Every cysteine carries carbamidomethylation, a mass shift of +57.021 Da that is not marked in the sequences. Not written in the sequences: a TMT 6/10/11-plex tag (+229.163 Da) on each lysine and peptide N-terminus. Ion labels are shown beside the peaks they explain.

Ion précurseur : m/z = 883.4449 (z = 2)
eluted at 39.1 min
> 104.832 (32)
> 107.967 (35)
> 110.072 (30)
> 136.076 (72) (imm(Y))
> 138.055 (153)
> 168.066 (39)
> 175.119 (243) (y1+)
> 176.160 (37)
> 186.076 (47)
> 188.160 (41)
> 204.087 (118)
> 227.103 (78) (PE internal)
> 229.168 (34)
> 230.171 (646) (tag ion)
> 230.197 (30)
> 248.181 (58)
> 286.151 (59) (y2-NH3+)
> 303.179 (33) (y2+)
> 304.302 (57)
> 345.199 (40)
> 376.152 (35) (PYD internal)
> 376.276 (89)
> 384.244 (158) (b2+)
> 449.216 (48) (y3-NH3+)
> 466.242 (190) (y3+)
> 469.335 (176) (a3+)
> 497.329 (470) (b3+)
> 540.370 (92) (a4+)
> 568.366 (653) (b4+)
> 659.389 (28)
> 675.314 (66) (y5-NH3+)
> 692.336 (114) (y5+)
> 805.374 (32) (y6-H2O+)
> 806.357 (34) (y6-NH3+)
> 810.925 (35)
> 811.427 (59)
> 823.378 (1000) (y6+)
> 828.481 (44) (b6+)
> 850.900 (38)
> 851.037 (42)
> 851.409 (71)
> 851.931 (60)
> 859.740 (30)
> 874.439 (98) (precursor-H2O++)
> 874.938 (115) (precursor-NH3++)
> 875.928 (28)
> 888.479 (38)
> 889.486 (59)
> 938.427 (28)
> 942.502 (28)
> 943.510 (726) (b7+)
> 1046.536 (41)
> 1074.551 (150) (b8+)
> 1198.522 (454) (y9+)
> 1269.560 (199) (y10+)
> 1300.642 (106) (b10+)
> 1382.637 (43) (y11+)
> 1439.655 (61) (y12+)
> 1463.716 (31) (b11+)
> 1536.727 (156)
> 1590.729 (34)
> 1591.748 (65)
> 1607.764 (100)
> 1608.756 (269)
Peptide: PGLAPYDMPEYQR 99%
Modified residues: only the fixed ones; Calculated monoisotopic mass: 1764.8708 Da; Matched intensity: 75%; Bonds covered: 10 of 12; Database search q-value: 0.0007; Taxon: Rattus norvegicus

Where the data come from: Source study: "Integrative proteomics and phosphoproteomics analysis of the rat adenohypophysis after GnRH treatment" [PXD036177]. Taxon: Rattus norvegicus. The digesting enzyme was trypsin. Spectra from Q Exactive HF, fragmentation method HCD.